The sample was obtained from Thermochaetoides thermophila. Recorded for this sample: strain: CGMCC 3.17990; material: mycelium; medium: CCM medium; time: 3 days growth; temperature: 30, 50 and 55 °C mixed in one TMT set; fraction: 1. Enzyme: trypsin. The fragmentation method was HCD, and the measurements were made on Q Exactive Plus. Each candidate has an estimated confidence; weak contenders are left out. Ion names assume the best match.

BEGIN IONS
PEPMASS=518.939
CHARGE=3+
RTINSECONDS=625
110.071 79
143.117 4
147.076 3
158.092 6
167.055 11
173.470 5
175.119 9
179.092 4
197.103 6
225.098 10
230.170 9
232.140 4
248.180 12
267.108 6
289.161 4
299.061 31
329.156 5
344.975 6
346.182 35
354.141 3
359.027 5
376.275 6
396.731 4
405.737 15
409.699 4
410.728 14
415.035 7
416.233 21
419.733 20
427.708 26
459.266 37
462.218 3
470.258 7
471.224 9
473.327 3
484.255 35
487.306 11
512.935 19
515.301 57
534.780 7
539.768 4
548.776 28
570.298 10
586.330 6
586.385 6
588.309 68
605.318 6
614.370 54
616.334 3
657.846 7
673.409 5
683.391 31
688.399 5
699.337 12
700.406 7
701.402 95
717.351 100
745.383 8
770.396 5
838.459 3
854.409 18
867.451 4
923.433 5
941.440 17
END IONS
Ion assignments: 110.071: immonium H | 158.092: y1-NH3 | 175.119: y1 | 197.103: internal SH-CO | 225.098: internal SH | 230.170: intact tag | 232.140: y2 | 267.108: internal HE | 289.161: y3 | 329.156: y4-NH3 | 346.182: y4 | 354.141: internal SHE | 410.728: b6-H2O 2+ | 416.233: b2 | 419.733: b6 2+ | 427.708: y8 2+ | 459.266: y5 | 462.218: y9-H2O 2+ | 471.224: y9 2+ | 484.255: b7 2+ | 487.306: a3 | 512.935: prec-H2O 3+ | 515.301: b3 | 539.768: b8-H2O 2+ | 548.776: b8 2+ | 570.298: y11 2+ | 588.309: y6 | 605.318: b9 2+ | 614.370: b4 | 673.409: a5 | 683.391: b5-H2O | 699.337: y7-H2O | 701.402: b5 | 717.351: y7 | 838.459: b6 | 854.409: y8 | 923.433: y9-H2O | 941.440: y9
Possible sequences:
* (+229.16)-GEVVSHEELGGGR, 99%
Theoretical neutral mass: 1553.8001 Da; Share of listed intensity explained: 83%; Backbone bonds with an ion: 11 of 12; Protein match: methylcrotonoyl-CoA carboxylase (CTHT_0013320, G0S1E6); Stretches of unproven order: G1-E2